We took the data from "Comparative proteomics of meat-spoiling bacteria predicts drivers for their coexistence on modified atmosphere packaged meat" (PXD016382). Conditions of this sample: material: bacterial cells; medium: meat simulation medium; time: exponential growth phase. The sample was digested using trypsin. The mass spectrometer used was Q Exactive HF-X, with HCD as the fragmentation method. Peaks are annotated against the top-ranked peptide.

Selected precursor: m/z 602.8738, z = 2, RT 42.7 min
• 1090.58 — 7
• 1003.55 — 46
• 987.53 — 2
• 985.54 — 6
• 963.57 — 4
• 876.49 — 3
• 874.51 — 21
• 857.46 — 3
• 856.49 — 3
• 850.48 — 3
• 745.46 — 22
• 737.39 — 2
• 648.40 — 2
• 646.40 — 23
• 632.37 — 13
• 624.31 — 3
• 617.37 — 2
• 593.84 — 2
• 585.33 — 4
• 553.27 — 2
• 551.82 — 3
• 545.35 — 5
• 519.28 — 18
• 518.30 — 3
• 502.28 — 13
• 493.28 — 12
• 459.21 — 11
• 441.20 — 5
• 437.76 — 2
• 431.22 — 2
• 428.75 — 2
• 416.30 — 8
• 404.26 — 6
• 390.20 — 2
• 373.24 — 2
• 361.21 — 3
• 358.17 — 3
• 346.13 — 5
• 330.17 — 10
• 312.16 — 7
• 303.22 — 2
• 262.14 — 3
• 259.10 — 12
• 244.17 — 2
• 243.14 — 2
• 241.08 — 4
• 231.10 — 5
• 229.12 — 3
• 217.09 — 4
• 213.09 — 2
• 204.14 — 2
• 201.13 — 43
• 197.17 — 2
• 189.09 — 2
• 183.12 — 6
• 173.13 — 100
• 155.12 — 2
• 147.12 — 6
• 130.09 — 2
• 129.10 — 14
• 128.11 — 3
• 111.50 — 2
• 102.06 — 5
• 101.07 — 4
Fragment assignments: 147.12 y1, 204.14 y2, 390.20 y4, 553.27 y5, 624.31 y6, 737.39 y7, 850.48 y8, 963.57 y9, 129.10 y1-H2O, 130.09 y1-NH3, 102.06 imm(E)
Peptide: KIILIAYGEGK (strong)
Modifications: none | Elemental formula: C57H97N13O15 | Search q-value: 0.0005 | Organism: Carnobacterium divergens
Probable co-eluting peptide: LSEELLNGTVK (2+, m/z 601.85): 201.13 b2, 330.17 b3, 404.26 y4, 459.21 b4, 518.30 y5